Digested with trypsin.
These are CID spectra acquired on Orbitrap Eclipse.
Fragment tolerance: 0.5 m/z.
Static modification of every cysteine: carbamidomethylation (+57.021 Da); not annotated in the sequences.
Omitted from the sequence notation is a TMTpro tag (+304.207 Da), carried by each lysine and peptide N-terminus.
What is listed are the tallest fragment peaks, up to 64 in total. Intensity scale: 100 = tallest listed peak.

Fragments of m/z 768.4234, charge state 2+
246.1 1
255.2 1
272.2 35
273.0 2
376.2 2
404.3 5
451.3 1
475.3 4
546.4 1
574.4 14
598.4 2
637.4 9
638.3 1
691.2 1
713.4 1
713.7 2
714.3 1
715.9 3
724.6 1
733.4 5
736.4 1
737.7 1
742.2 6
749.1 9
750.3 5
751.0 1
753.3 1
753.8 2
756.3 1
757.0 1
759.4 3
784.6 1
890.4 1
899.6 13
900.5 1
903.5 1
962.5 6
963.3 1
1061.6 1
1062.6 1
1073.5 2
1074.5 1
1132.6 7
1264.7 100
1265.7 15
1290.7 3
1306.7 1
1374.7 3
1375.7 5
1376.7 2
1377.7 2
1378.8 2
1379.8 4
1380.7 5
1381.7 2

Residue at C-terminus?
R, arginine.

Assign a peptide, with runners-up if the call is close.
- VAVPLDYSDPR 99%

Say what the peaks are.
272.2 y2, 376.2 a1, 404.3 b1, 475.3 b2, 574.4 b3, 637.4 y5, 638.3 y5 iso1, 759.4 parent-H2O++, 784.6 b5, 899.6 b6, 900.5 b6 iso1, 962.5 y8, 963.3 y8 iso1, 1264.7 b9, 1265.7 b9 iso1

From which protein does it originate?
Exported protease (KY5_1376c, A0A291Q4K4), residues 58 to 68.

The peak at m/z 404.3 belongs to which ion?
m/z: 404.3 | Ion: b1 | Description: the first residue (V), charge 1+

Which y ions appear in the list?
y2, y5 and y8.